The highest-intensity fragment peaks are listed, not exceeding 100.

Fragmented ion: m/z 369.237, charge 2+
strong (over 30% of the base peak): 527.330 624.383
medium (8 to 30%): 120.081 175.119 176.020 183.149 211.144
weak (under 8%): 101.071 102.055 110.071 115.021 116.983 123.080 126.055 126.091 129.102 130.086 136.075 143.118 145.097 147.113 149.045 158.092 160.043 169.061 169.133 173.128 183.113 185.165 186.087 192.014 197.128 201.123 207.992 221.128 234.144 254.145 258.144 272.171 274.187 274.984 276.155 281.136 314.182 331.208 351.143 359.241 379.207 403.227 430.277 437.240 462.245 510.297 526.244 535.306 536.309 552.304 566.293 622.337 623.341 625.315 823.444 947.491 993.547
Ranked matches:
  LPPVVGR - 0.80
Peak annotations:
- 175.12: y1
- 331.21: y3
- 430.28: y4
- 527.33: y5
- 624.38: y6
- 211.14: b2
- 158.09: y1-NH3
- 314.18: y3-NH3
- 183.15: a2
- 169.13: int(PV-CO)
- 197.13: int(PV)

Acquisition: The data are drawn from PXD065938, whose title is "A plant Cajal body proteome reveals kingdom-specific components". The biological source of the sample is Nicotiana benthamiana. Experimental condition: material: leaf nuclear fractions and isolated Cajal bodies; extract: fluorescence-activated sorted nuclei and particles, crosslink reversed; method: label-free, Orbitrap Exploris 480, top20 HCD; pooled peak list. The protease used was trypsin. The peak lists were processed by MaxQuant, which moves fragments of known charge to their 1+ m/z.